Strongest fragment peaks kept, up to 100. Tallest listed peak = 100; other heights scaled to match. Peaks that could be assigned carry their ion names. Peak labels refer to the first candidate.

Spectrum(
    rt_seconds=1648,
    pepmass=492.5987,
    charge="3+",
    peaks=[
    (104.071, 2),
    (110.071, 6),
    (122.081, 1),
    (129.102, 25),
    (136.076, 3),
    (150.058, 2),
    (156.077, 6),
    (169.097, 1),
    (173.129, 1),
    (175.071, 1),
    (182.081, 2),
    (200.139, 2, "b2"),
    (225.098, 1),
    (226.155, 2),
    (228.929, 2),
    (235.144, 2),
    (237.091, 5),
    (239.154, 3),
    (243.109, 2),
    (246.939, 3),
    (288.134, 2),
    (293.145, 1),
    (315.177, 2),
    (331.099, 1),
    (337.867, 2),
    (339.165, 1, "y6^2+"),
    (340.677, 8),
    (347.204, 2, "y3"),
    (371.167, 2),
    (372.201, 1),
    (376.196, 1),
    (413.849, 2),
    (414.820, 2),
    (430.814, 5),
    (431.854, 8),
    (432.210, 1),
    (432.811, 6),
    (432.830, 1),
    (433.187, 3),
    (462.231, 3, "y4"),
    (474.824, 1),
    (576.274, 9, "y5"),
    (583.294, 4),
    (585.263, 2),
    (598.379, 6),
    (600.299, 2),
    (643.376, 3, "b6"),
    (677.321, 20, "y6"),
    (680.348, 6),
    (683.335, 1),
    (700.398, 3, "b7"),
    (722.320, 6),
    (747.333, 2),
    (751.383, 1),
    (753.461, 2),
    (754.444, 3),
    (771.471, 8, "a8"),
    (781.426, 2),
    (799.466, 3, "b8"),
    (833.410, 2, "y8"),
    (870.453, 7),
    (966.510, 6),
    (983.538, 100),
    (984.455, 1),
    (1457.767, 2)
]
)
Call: KAKSLDGVTNDRTA (prob. 0.90)
Modifications: none
Chemical formula: C60H106N20O23
Matched intensity: 17%
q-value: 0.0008
From protein: 7-dehydrocholesterol reductase (DHCR7, Q9UBM7)
Taxon: Homo sapiens
Precursor neutral mass: 1474.774 Da
Order taken from the database: K1-A2, K3-D6, R12-A14

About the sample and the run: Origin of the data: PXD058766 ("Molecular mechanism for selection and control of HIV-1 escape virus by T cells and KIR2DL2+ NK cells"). The study's record names Homo sapiens and Human immunodeficiency virus 1. The study examines how HLA-C*12:02-restricted CD8+ T cells select an HIV-1 Pol escape mutant (PolV472A) and how KIR2DL2+ NK cells recognise cells infected with it. HLA class I immunopeptidomes were profiled from CD4.221-C*12:02 cells infected with wild-type NL4-3 or the PolV472A mutant virus, each sample split into odd and even HPLC fraction pools. Conditions of this sample: strain: CD4.221-C*12:02; material: B lymphoblastoid cells; treatment: HIV-1 NL4-3 PolV472A infection; genotype: virus Pol V472A mutant; time: 3 days post infection; extract: HLA class I peptides (W6/32 immunoprecipitation); fraction: odd fraction pool. The peptides went into the measurement without being digested by a protease. Mass spectrometer: Q Exactive HF.